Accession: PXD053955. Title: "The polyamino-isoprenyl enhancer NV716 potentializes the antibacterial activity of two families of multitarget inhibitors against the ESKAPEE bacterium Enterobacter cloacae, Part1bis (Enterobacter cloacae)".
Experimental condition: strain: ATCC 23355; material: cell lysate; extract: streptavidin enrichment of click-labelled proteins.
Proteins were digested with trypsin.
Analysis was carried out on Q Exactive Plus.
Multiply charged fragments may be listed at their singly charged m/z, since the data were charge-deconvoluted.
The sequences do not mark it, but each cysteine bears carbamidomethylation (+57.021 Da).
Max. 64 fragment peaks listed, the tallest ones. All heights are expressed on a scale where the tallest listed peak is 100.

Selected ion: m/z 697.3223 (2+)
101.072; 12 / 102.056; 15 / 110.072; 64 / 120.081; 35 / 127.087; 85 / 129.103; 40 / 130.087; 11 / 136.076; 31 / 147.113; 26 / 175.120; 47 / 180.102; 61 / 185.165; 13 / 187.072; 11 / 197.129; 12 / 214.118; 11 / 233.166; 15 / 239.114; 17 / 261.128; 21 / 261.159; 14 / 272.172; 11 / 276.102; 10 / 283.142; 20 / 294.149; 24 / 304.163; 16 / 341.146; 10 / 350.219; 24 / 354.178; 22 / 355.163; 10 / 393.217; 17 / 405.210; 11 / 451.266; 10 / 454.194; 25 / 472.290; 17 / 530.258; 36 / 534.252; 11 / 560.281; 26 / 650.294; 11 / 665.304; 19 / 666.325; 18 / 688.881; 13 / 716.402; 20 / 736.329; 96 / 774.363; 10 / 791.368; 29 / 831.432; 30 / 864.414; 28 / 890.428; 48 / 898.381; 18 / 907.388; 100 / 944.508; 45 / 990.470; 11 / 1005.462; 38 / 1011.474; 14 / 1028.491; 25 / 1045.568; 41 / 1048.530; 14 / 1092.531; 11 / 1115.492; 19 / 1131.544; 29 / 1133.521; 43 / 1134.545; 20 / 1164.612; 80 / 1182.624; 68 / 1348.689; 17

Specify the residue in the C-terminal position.
The residue is arginine (R).

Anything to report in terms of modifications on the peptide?
Yes. Mods: oxidation on M2.

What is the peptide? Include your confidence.
IM(+15.99)QDVNFPEER
Probability correct: 0.99

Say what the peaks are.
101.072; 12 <imm Q> / 102.056; 15 <imm E> / 110.072; 64 <unassigned> / 120.081; 35 <imm F> / 127.087; 85 <unassigned> / 129.103; 40 <unassigned> / 130.087; 11 <unassigned> / 136.076; 31 <unassigned> / 147.113; 26 <unassigned> / 175.120; 47 <y(1)> / 180.102; 61 <unassigned> / 185.165; 13 <unassigned> / 187.072; 11 <unassigned> / 197.129; 12 <b(2)-CH4SO> / 214.118; 11 <unassigned> / 233.166; 15 <unassigned> / 239.114; 17 <unassigned> / 261.128; 21 <b(2)> / 261.159; 14 <unassigned> / 272.172; 11 <unassigned> / 276.102; 10 <unassigned> / 283.142; 20 <unassigned> / 294.149; 24 <unassigned> / 304.163; 16 <y(2)> / 341.146; 10 <unassigned> / 350.219; 24 <unassigned> / 354.178; 22 <unassigned> / 355.163; 10 <unassigned> / 393.217; 17 <unassigned> / 405.210; 11 <unassigned> / 451.266; 10 <unassigned> / 454.194; 25 <unassigned> / 472.290; 17 <unassigned> / 530.258; 36 <y(4)> / 534.252; 11 <unassigned> / 560.281; 26 <unassigned> / 650.294; 11 <unassigned> / 665.304; 19 <unassigned> / 666.325; 18 <unassigned> / 688.881; 13 <unassigned> / 716.402; 20 <unassigned> / 736.329; 96 <unassigned> / 774.363; 10 <unassigned> / 791.368; 29 <y(6)> / 831.432; 30 <unassigned> / 864.414; 28 <unassigned> / 890.428; 48 <y(7)> / 898.381; 18 <unassigned> / 907.388; 100 <unassigned> / 944.508; 45 <unassigned> / 990.470; 11 <unassigned> / 1005.462; 38 <y(8)> / 1011.474; 14 <unassigned> / 1028.491; 25 <unassigned> / 1045.568; 41 <unassigned> / 1048.530; 14 <unassigned> / 1092.531; 11 <unassigned> / 1115.492; 19 <unassigned> / 1131.544; 29 <unassigned> / 1133.521; 43 <y(9)> / 1134.545; 20 <unassigned> / 1164.612; 80 <unassigned> / 1182.624; 68 <unassigned> / 1348.689; 17 <unassigned>

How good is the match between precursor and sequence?
The deviation from the calculated m/z of 697.3245 is -3.1 ppm.

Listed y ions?
y1, y2, y4, y6, y7, y8 and y9.

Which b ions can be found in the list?
b2.

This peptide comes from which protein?
Phosphatase (HWQ14_19115, A0A7H8UIE9), residues 208 to 218.